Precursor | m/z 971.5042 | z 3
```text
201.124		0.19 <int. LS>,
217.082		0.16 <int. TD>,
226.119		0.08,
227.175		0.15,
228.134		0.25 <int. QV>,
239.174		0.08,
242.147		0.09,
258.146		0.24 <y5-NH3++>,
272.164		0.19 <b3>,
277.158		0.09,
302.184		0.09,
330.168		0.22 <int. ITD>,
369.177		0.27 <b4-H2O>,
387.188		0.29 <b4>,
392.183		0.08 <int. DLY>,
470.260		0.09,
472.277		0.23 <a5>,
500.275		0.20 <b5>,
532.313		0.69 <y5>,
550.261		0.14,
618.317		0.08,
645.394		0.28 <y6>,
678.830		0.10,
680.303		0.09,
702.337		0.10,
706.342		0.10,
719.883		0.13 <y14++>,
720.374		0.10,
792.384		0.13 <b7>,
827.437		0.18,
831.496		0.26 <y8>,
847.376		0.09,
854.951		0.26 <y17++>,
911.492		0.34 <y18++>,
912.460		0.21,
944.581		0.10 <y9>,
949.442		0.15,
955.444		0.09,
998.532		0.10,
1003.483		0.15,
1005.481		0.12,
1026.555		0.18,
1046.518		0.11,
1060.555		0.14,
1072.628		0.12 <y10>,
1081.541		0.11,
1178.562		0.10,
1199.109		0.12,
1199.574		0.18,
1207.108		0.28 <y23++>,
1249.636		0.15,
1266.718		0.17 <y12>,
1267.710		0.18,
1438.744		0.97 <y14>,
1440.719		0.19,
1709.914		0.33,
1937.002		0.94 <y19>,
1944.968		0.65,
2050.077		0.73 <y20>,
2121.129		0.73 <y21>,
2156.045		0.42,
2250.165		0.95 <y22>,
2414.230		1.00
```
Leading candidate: GITDLYEALDLGNVGDGHQLSVIGTQVK, 99%
PTMs: none
Molecular formula: C127H206N34O44
Calculated monoisotopic mass: 2911.4927 Da
Mass error: -0.7 ppm
Intensity explained: 60%
Cleavages seen: 16 of 27
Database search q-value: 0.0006
Neutral mass: 2911.491 Da
Order taken from the database: G1-T3, G12-V14, G15-D16, G17-H18, S21-V22, G24-K28

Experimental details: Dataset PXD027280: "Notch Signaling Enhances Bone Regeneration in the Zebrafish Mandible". Species sampled: Danio rerio. The digesting enzyme was trypsin. For these measurements the instrument was Q Exactive HF. Multiply charged fragments may be listed at their singly charged m/z, since the data were charge-deconvoluted.